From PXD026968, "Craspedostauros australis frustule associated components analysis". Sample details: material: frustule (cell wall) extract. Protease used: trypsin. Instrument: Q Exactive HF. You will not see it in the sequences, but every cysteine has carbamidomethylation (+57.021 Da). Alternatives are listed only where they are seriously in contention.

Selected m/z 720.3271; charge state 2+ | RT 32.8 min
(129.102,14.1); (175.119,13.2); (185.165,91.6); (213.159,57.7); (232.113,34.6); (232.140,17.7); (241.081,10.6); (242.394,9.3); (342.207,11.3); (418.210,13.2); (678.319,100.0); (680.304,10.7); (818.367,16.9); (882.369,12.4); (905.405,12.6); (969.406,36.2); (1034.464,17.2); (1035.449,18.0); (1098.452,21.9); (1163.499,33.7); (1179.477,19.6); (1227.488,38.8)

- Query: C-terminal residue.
  R, arginine.

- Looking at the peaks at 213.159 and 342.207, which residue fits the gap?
  The interval measures 129.048 and matches glutamate (E), residue mass 129.043.

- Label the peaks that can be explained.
  * 175.119 = y1 +R
* 232.140 = y2 +G
* 418.210 = y4 +GE
* 678.319 = y6 +PY
* 882.369 = y8 +GM[+15.9949]
* 969.406 = y9 +S
* 1098.452 = y10 +E
* 1227.488 = y11 +E
* 213.159 = b2 +IV
* 342.207 = b3 +E
* 905.405 = y9-CH4SO
* 1163.499 = y11-CH4SO
* 185.165 = a2

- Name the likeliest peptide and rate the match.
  {"IVEESGM[+15.9949]PYGEGR": "very strong"}

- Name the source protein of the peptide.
  RNA helicase (CAUS1442_LOCUS13065, A0A7R9ZR02), residues 25 to 37.

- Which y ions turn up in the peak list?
  y1, y2, y4, y6, y8, y9, y10 and y11.

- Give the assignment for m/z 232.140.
  It is y2 at m/z 232.140: the last 2 residues (GR), charge 1+.